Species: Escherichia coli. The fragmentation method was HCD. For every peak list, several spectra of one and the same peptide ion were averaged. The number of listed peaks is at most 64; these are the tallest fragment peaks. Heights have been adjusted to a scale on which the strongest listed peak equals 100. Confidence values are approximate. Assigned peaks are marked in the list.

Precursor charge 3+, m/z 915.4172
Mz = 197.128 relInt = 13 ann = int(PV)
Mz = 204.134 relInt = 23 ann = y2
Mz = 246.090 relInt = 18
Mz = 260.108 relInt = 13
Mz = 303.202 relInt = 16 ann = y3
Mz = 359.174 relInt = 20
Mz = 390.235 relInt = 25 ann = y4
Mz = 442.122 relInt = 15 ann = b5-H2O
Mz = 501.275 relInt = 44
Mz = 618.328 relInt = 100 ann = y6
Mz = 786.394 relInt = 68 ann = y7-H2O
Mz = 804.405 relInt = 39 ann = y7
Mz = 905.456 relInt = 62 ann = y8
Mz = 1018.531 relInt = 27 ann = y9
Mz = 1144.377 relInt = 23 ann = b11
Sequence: DDGGDMADGFYPVLSWLTWPMSVGK (90%)
Matched intensity: 81%
Bond coverage: 8 of 24